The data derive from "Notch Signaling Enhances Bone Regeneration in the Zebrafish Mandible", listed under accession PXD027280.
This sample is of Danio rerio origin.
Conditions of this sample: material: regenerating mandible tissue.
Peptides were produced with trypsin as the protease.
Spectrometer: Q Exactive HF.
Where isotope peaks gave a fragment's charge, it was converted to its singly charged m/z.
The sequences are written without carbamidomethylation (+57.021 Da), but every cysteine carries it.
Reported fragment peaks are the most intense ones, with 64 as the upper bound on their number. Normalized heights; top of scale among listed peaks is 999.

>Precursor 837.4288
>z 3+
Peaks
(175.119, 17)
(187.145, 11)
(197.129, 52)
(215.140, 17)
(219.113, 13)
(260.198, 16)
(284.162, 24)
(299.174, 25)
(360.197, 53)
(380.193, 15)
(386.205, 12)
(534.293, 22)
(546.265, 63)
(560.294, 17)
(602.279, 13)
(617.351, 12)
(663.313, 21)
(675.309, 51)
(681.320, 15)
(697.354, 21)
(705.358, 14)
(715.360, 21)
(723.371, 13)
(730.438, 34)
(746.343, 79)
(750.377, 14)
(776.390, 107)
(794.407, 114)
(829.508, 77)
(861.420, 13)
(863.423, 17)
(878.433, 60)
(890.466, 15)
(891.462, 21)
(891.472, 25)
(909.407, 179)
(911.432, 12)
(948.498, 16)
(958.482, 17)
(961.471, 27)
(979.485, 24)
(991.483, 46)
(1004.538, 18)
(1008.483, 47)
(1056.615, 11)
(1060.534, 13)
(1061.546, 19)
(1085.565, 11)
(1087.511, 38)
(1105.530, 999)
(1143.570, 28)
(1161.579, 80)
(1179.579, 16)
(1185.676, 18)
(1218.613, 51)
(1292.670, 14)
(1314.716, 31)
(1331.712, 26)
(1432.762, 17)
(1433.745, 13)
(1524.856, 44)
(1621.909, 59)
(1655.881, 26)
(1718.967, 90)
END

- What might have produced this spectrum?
  GLQSDTLYTVTLIPVYAEGEGQR
Probability correct: 0.99
Alternative assignments: -

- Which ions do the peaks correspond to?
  [(175.12, "y1"), (187.15, "int. TL-CO"), (197.13, "int. PV"), (215.14, "int. TL"), (299.17, "b3"), (360.20, "y3"), (386.21, "b4"), (546.27, "y5"), (602.28, "b6"), (675.31, "y6"), (697.35, "b7-H2O"), (715.36, "b7"), (746.34, "y7"), (878.43, "b8"), (909.41, "y8"), (961.47, "b9-H2O"), (979.49, "b9"), (1008.48, "y9"), (1060.53, "b10-H2O"), (1087.51, "y10-H2O"), (1105.53, "y10"), (1161.58, "b11-H2O"), (1179.58, "b11"), (1218.61, "y11"), (1292.67, "b12"), (1331.71, "y12"), (1432.76, "y13")]

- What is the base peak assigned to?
  The ion observed at m/z 1105.530 is y10. It represents the last 10 residues (PVYAEGEGQR), charge 1+.

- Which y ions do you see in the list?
  y1, y3, y5, y6, y7, y8, y9, y10, y11, y12 and y13.

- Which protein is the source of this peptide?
  Collagen alpha-1(XII) chain (col12a1b, A0A8M6YUY1), residues 1908 to 1930.

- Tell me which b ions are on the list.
  b3, b4, b6, b7, b8, b9, b11 and b12.